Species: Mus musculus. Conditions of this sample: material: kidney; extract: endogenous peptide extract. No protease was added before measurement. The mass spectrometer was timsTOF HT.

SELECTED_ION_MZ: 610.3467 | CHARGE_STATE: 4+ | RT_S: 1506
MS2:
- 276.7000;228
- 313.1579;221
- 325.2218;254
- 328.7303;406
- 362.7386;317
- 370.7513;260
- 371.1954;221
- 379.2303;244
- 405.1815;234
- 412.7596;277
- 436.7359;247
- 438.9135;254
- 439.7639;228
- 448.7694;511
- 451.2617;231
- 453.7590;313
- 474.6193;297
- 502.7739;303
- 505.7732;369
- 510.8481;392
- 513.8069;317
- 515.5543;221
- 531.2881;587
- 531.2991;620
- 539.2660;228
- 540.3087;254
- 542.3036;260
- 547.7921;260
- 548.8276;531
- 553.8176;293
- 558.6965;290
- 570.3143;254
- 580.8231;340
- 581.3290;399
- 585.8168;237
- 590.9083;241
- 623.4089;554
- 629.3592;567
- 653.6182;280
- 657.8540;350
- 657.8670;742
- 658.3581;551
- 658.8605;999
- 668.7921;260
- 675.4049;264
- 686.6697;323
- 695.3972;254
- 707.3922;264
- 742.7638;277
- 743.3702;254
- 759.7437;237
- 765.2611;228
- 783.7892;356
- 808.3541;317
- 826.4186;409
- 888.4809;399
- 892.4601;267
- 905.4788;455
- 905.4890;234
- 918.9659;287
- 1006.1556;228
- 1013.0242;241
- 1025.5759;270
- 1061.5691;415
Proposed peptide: KRQLLQEEVGPVGVETMRQLK - fairly confident, 90%
Precursor mass error: +4.2 ppm; Matched intensity: 30%; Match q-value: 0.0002; From protein: Probable D-lactate dehydrogenase, mitochondrial (Ldhd, Q7TNG8); Protein positions: 449-469; Observed mass: 2437.358 Da
Explained peaks: y5 = 675.4049, y7 = 905.4890, y8++ = 502.7739, y9 = 1061.5691, y9++ = 531.2881, y10++ = 580.8231, y11++ = 629.3592, y12++ = 657.8670, y12+++ = 438.9135, y13++ = 707.3922, b7++ = 448.7694, b8 = 1025.5759, y5-NH3 = 658.3581, b7-H2O++ = 439.7639, b9-H2O++ = 553.8176, int LQE = 371.1954, y10++ 13C = 581.3290